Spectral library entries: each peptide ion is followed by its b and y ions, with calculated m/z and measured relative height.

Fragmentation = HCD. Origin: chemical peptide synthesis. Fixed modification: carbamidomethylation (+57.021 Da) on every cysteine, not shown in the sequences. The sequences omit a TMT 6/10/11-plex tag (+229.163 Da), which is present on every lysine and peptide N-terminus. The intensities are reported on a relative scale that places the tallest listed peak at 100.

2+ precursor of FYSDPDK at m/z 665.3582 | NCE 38
picco 588.355: 100 <y3>
picco 742.361: 77 <b4>
picco 376.276: 62 <y1>
picco 377.239: 24 <b1>
picco 954.441: 14 <b6>
picco 540.302: 11 <b2>
picco 627.334: 8 <b3>
picco 953.478: 8 <y6>
picco 790.414: 7 <y5>
picco 491.303: 4 <y2>
picco 703.382: 4 <y4>

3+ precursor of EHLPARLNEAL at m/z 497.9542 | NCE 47
picco 359.213: 100 <b1>
picco 496.272: 78 <b2>
picco 132.102: 19 <y1>
picco 609.356: 16 <b3>
picco 883.500: 12 <y8>
picco 248.639: 9 <b2(2+)>
picco 467.277: 7 <b6(2+)>
picco 580.841: 5 <b8(2+)>
picco 203.139: 4 <y2>
picco 358.208: 4 <y6(2+)>
picco 389.226: 2 <b5(2+)>
picco 645.362: 2 <b9(2+)>
picco 786.447: 2 <y7>
picco 305.182: 1 <b3(2+)>
picco 353.708: 1 <b4(2+)>
picco 706.409: 1 <b4>
picco 777.446: 1 <b5>

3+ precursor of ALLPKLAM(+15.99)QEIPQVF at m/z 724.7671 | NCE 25
picco 842.018: 100 <b11(2+)>
picco 490.266: 23 <y4>
picco 785.476: 19 <b10(2+)>
picco 954.573: 17 <b13(2+)>
picco 265.155: 4 <y2>
picco 656.925: 4 <b8(2+)>
picco 166.086: 2 <y1>
picco 491.347: 2 <b5(2+)>
picco 583.407: 2 <b7(2+)>
picco 720.954: 2 <b9(2+)>
picco 527.375: 1 <b3>
picco 603.350: 1 <y5>

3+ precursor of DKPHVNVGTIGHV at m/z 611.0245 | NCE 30
picco 788.964: 100 <b11(2+)>
picco 703.911: 44 <b9(2+)>
picco 255.145: 42 <y2>
picco 575.343: 39 <b6(2+)>
picco 468.787: 31 <b4(2+)>
picco 624.877: 27 <b7(2+)>
picco 653.388: 27 <b8(2+)>
picco 312.167: 26 <y3>
picco 345.197: 24 <b1>
picco 760.453: 23 <b10(2+)>
picco 518.321: 22 <b5(2+)>
picco 351.731: 11 <b2(2+)>
picco 682.388: 8 <y7>
picco 583.320: 7 <y6>
picco 425.251: 6 <y4>
picco 565.309: 4 <y11(2+)>
picco 702.455: 4 <b2>
picco 743.938: 4 <y12(2+)>
picco 796.431: 4 <y8>
picco 895.500: 3 <y9>
picco 118.086: 2 <y1>
picco 400.258: 2 <b3(2+)>
picco 857.494: 1 <b12(2+)>

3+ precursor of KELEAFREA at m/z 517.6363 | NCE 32
picco 515.321: 100 <b5(2+)>
picco 479.802: 76 <b4(2+)>
picco 358.739: 67 <b2(2+)>
picco 588.855: 39 <b6(2+)>
picco 593.304: 30 <y5>
picco 415.281: 27 <b3(2+)>
picco 294.218: 21 <b1(2+)>
picco 722.347: 15 <y6>
picco 835.431: 15 <y7>
picco 522.267: 9 <y4>
picco 964.473: 9 <y8>
picco 219.098: 3 <y2>
picco 375.199: 3 <y3>

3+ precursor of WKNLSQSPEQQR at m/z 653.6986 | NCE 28
picco 651.882: 100 <b7(2+)>
picco 608.366: 72 <b6(2+)>
picco 500.821: 55 <b4(2+)>
picco 544.337: 49 <b5(2+)>
picco 657.331: 49 <y5>
picco 431.236: 47 <y3>
picco 764.930: 44 <b9(2+)>
picco 175.119: 43 <y1>
picco 444.279: 37 <b3(2+)>
picco 744.363: 34 <y6>
picco 959.454: 30 <y8>
picco 387.257: 23 <b2(2+)>
picco 892.988: 18 <b11(2+)>
picco 416.250: 17 <b1>
picco 828.959: 17 <b10(2+)>
picco 772.423: 16 <y11(2+)>
picco 872.422: 16 <y7>
picco 329.169: 8 <y5(2+)>
picco 1072.538: 7 <y9>
picco 1186.581: 6 <y10>

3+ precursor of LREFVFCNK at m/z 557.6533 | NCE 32
picco 650.349: 100 <y3>
picco 490.319: 83 <y2>
picco 797.418: 76 <y4>
picco 376.276: 38 <y1>
picco 511.305: 33 <b6(2+)>
picco 437.771: 32 <b5(2+)>
picco 314.703: 24 <b3(2+)>
picco 325.678: 24 <y3(2+)>
picco 388.237: 23 <b4(2+)>
picco 591.321: 22 <b7(2+)>
picco 399.212: 19 <y4(2+)>
picco 648.342: 18 <b8(2+)>
picco 874.535: 18 <b5>
picco 250.181: 13 <b2(2+)>
picco 1021.603: 11 <b6>
picco 1043.555: 11 <y6>
picco 896.486: 10 <y5>
picco 775.466: 8 <b4>
picco 664.853: 6 <y8(2+)>
picco 1172.597: 4 <y7>
picco 343.254: 3 <b1>
picco 628.398: 3 <b3>
picco 1181.634: 3 <b7>
picco 499.355: 2 <b2>
picco 1295.677: 2 <b8>

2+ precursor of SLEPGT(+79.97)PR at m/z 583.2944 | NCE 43
picco 272.172: 100 <y2>
picco 559.329: 63 <b3>
picco 175.119: 49 <y1>
picco 430.286: 23 <b2>
picco 317.202: 21 <b1>
picco 713.403: 9 <b5>
picco 656.382: 4 <b4>

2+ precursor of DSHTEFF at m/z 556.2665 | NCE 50
picco 432.229: 100 <b2>
picco 345.197: 90 <b1>
picco 335.672: 24 <b4(2+)>
picco 569.288: 19 <b3>
picco 166.086: 16 <y1>
picco 384.172: 2 <y6(2+)>
picco 400.193: 2 <b5(2+)>
picco 670.336: 1 <b4>

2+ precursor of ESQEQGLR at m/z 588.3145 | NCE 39
picco 175.119: 100 <y1>
picco 703.346: 86 <b4>
picco 888.426: 76 <b6>
picco 473.283: 75 <y4>
picco 817.416: 57 <y7>
picco 574.303: 43 <b3>
picco 359.213: 37 <b1>
picco 831.405: 32 <b5>
picco 1001.510: 21 <b7>
picco 602.326: 15 <y5>
picco 446.245: 13 <b2>

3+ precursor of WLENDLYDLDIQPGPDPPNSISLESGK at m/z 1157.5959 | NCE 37
picco 679.380: 100 <y11(2+)>
picco 887.446: 51 <b5>
picco 1357.752: 34 <y11>
picco 849.488: 28 <y6>
picco 1000.530: 27 <b6>
picco 520.329: 19 <y3>
picco 1278.620: 18 <b8>
picco 1506.731: 17 <b10>
picco 862.457: 15 <y15(2+)>
picco 658.376: 14 <b3>
picco 376.276: 13 <y1>
picco 416.250: 13 <b1>
picco 529.334: 13 <b2>
picco 649.372: 13 <y4>
picco 1260.700: 10 <y10>
picco 1163.593: 9 <b7>
picco 762.456: 8 <y5>
picco 962.572: 8 <y7>
picco 1049.604: 8 <y8>
picco 433.297: 7 <y2>
picco 772.419: 6 <b4>
picco 630.854: 5 <y10(2+)>
picco 1391.704: 3 <b9>
picco 813.930: 2 <y14(2+)>
picco 1619.815: 2 <b11>

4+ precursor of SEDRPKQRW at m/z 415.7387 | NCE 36
picco 472.287: 100 <y5(2+)>
picco 446.245: 69 <b2>
picco 561.272: 66 <b3>
picco 317.202: 34 <b1>
picco 405.570: 26 <y7(3+)>
picco 367.228: 23 <y6(3+)>
picco 433.919: 23 <b7(3+)>
picco 359.190: 18 <b4(2+)>
picco 489.257: 15 <y3>
picco 423.761: 14 <y4(2+)>
picco 391.233: 9 <b6(3+)>
picco 672.373: 7 <y8(2+)>
picco 361.198: 5 <y2>
picco 205.097: 4 <y1>
picco 315.194: 4 <y5(3+)>
picco 448.584: 4 <y8(3+)>
picco 650.375: 4 <b7(2+)>
picco 485.953: 3 <b8(3+)>
picco 814.426: 2 <b5>